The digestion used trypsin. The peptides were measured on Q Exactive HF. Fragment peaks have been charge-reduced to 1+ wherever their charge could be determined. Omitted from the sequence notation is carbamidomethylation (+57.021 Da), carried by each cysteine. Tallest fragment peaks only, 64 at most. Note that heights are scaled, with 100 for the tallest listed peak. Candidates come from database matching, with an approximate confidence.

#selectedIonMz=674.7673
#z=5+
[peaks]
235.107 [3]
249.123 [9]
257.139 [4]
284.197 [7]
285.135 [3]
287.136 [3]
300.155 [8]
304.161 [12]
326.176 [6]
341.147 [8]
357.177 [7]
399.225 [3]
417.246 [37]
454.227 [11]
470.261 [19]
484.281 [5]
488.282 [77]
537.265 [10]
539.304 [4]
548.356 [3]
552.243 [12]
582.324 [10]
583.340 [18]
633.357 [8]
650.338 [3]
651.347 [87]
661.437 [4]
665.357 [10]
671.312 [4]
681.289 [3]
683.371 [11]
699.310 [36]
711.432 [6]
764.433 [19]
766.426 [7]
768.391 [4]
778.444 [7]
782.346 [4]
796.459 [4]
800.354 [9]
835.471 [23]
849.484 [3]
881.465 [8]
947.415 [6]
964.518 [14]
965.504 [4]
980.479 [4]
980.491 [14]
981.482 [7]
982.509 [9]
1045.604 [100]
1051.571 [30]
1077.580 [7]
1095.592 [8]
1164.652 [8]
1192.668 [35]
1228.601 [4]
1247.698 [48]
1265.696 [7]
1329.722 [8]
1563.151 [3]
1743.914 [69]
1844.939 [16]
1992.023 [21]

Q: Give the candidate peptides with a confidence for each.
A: VAIDALKPGDAITIFTPDTTHFPIALYAIER
Assignment confidence: 99%

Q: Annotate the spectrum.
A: 1045.604 y9, 651.347 y5, 488.282 y4, 1743.914 y15, 1247.698 b13-H2O, 417.246 y3, 699.310 internal-PDTTHF, 1192.668 y10, 1051.571 b11, 835.471 y7, 1992.023 y17, 470.261 b5, 764.433 y6, 583.340 b6, 1844.939 y16, 304.161 y2, 552.243 internal-PDTTH, 454.227 internal-PGDAI, 665.357 y11²⁺, 249.123 internal-FT, 341.147 internal-PGDA, 300.155 internal-AID, 1164.652 b12, 1329.722 y11, 633.357 b13²⁺, 1265.696 b13, 766.426 y13²⁺, 284.197 b3, 357.177 internal-GDAI, 711.432 b7, 326.176 y5²⁺, 257.139 internal-HF-CO, 285.135 internal-HF, 399.225 b4, 287.136 y2-NH3, 235.107 internal-YA

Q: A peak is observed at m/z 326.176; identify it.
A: The annotation at m/z 326.176 is y5²⁺, which stands for the last 5 residues (YAIER), charge 2+.